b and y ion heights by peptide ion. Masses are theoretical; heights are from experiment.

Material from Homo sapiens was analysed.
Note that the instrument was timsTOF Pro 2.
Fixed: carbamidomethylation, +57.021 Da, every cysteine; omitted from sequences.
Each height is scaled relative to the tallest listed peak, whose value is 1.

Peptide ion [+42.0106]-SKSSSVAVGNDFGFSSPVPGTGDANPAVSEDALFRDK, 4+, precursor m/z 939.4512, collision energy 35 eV
MZ=1080.532, h=1.00, id=y9
MZ=903.437, h=0.89, id=y17^2
MZ=625.822, h=0.78, id=y11^2
MZ=590.304, h=0.77, id=y10^2
MZ=1288.599, h=0.62, id=b27^2
MZ=946.955, h=0.50, id=b19^2
MZ=1179.600, h=0.43, id=y10
MZ=959.479, h=0.35, id=b10
MZ=1250.638, h=0.33, id=y11
MZ=993.500, h=0.31, id=y8
MZ=1253.080, h=0.31, id=b26^2
MZ=674.349, h=0.07, id=y12^2

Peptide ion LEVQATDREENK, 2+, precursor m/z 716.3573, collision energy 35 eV
MZ=1090.512, h=1.00, id=y9
MZ=1171.559, h=0.78, id=b10
MZ=962.454, h=0.77, id=y8
MZ=261.156, h=0.74, id=y2
MZ=790.369, h=0.74, id=y6
MZ=342.202, h=0.68, id=b3
MZ=470.261, h=0.68, id=b4
MZ=891.417, h=0.62, id=y7
MZ=642.346, h=0.59, id=b6
MZ=1189.581, h=0.51, id=y10
MZ=757.373, h=0.50, id=b7
MZ=1285.602, h=0.50, id=b11
MZ=675.342, h=0.47, id=y5
MZ=390.198, h=0.42, id=y3
MZ=243.134, h=0.32, id=b2
MZ=1042.516, h=0.22, id=b9

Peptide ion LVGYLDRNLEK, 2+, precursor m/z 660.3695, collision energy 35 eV
MZ=887.495, h=1.00, id=y7
MZ=503.282, h=0.99, id=y4
MZ=661.356, h=0.99, id=b6
MZ=659.383, h=0.79, id=y5
MZ=213.160, h=0.77, id=b2
MZ=1107.579, h=0.59, id=y9
MZ=931.500, h=0.57, id=b8
MZ=1050.558, h=0.56, id=y8
MZ=774.410, h=0.55, id=y6
MZ=270.181, h=0.53, id=b3
MZ=1206.648, h=0.47, id=y10
MZ=433.245, h=0.45, id=b4
MZ=1173.626, h=0.43, id=b10
MZ=817.457, h=0.36, id=b7
MZ=546.329, h=0.33, id=b5
MZ=1044.584, h=0.29, id=b9

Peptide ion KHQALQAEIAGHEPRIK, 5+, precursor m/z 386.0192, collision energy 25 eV
MZ=418.741, h=1.00, id=y7^2
MZ=390.230, h=0.94, id=y6^2
MZ=454.259, h=0.83, id=y8^2
MZ=416.298, h=0.83, id=y3
MZ=394.220, h=0.76, id=b3
MZ=513.351, h=0.68, id=y4
MZ=642.393, h=0.61, id=y5
MZ=465.257, h=0.58, id=b4
MZ=836.474, h=0.58, id=y7
MZ=907.511, h=0.43, id=y8
MZ=578.341, h=0.28, id=b5

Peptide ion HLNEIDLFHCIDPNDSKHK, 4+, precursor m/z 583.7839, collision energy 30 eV
MZ=413.214, h=1.00, id=y7^2
MZ=722.347, h=0.62, id=b6
MZ=494.236, h=0.56, id=b4
MZ=675.815, h=0.41, id=y11^2
MZ=825.421, h=0.40, id=y7
MZ=640.298, h=0.37, id=b10^2
MZ=728.369, h=0.35, id=y6
MZ=614.326, h=0.34, id=y5
MZ=982.499, h=0.33, id=b8
MZ=835.431, h=0.29, id=b7
MZ=560.283, h=0.29, id=b9^2
MZ=284.172, h=0.27, id=y2
MZ=607.285, h=0.27, id=y10^2
MZ=499.299, h=0.25, id=y4
MZ=307.666, h=0.24, id=y5^2
MZ=250.153, h=0.20, id=y4^2
MZ=940.448, h=0.19, id=y8
MZ=863.404, h=0.18, id=y14^2
MZ=919.946, h=0.17, id=y15^2
MZ=754.354, h=0.16, id=b12^2
MZ=749.349, h=0.15, id=y12^2
MZ=365.193, h=0.14, id=b3
MZ=251.150, h=0.12, id=b2
MZ=418.219, h=0.12, id=b7^2
MZ=470.728, h=0.12, id=y8^2
MZ=491.753, h=0.11, id=b8^2
MZ=805.891, h=0.10, id=y13^2
MZ=802.880, h=0.10, id=b13^2
MZ=984.468, h=0.09, id=y16^2
MZ=247.622, h=0.09, id=b4^2
MZ=361.677, h=0.09, id=b6^2
MZ=917.415, h=0.08, id=b15^2
MZ=304.164, h=0.08, id=b5^2
MZ=527.270, h=0.08, id=y9^2
MZ=1213.563, h=0.08, id=y10
MZ=1119.558, h=0.08, id=b9
MZ=607.320, h=0.07, id=b5
MZ=1350.622, h=0.06, id=y11
MZ=1053.532, h=0.06, id=y9
MZ=1024.978, h=0.06, id=b17^2
MZ=960.931, h=0.06, id=b16^2
MZ=364.688, h=0.06, id=y6^2
MZ=696.840, h=0.06, id=b11^2
MZ=859.901, h=0.05, id=b14^2
MZ=1041.489, h=0.04, id=y17^2
MZ=412.267, h=0.04, id=y3
MZ=1507.700, h=0.03, id=b12

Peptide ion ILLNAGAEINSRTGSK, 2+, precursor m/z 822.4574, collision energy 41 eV
MZ=635.347, h=1.00, id=y6
MZ=749.390, h=0.90, id=y7
MZ=227.175, h=0.67, id=b2
MZ=525.340, h=0.55, id=b5
MZ=895.525, h=0.54, id=b9
MZ=653.398, h=0.53, id=b7
MZ=1190.612, h=0.51, id=y12
MZ=1119.575, h=0.45, id=y11
MZ=454.302, h=0.43, id=b4
MZ=340.259, h=0.43, id=b3
MZ=582.361, h=0.42, id=b6
MZ=1062.554, h=0.42, id=y10
MZ=1009.568, h=0.38, id=b10
MZ=862.474, h=0.38, id=y8
MZ=1252.701, h=0.38, id=b12
MZ=1417.739, h=0.35, id=y14
MZ=991.517, h=0.31, id=y9
MZ=1304.655, h=0.21, id=y13
MZ=782.441, h=0.14, id=b8

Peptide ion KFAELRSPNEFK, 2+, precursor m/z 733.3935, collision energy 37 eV
MZ=276.171, h=1.00, id=b2
MZ=423.224, h=0.84, id=y3
MZ=1119.579, h=0.65, id=y9
MZ=1190.616, h=0.65, id=y10
MZ=1337.685, h=0.60, id=y11
MZ=589.334, h=0.57, id=b5
MZ=294.181, h=0.55, id=y2
MZ=721.352, h=0.51, id=y6
MZ=1319.674, h=0.48, id=b11
MZ=634.320, h=0.46, id=y5
MZ=476.250, h=0.45, id=b4
MZ=1172.606, h=0.43, id=b10
MZ=929.520, h=0.40, id=b8
MZ=1043.563, h=0.35, id=b9
MZ=745.436, h=0.33, id=b6
MZ=990.537, h=0.24, id=y8